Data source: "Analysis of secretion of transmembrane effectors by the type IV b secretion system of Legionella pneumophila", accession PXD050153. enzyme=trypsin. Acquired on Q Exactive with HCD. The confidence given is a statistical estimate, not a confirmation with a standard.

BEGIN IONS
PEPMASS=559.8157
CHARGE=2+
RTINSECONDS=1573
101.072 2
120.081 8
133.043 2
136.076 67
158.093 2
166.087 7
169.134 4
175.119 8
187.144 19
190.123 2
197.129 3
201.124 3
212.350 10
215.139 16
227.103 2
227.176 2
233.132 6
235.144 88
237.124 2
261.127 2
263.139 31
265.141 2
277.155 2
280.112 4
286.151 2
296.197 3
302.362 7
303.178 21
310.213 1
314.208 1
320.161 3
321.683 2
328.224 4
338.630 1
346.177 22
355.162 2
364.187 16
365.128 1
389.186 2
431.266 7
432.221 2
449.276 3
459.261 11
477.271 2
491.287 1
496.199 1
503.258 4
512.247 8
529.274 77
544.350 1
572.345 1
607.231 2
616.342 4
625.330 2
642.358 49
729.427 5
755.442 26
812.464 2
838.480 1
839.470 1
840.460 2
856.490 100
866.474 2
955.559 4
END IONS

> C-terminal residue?
Arginine (R).

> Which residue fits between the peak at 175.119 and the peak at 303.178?
Subtraction gives 128.059, which matches the residue mass of glutamine (Q) (128.059).

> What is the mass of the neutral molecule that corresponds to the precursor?
With 1.00728 as the proton mass, (m/z − 1.00728) × 2 = 1117.617 Da.

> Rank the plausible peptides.
YVTILPEQR (confidence 99%)

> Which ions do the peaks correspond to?
ion	m/z
imm(Q)	101.07
imm(Y)	136.08
y1-NH3	158.09
y1	175.12
int TI-CO	187.14
int TI-H2O	197.13
int VT	201.12
int TI	215.14
int PE	227.10
int IL	227.18
a2	235.14
b2	263.14
y4^2+	265.14
y2-NH3	286.15
int VTI-H2O	296.20
y2	303.18
int TIL-H2O	310.21
int VTI	314.21
y5^2+	321.68
int TIL	328.22
b3-H2O	346.18
int PEQ	355.16
b3	364.19
y3	432.22
a4	449.28
b4-H2O	459.26
b4	477.27
y4-NH3	512.25
y4	529.27
b5-H2O	572.35
y5-NH3	625.33
y5	642.36
y6	755.44
y7-H2O	838.48
y7-NH3	839.47
y7	856.49
y8	955.56

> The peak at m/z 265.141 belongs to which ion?
The signal at m/z 265.141 is annotated y4^2+: the last 4 residues (PEQR), charge 2+.

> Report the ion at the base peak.
m/z 856.490, ion y7, the last 7 residues (TILPEQR), charge 1+.

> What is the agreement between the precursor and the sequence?
The expected m/z is 559.8139, making the error +3.3 ppm.

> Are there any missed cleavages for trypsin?
Count: 0.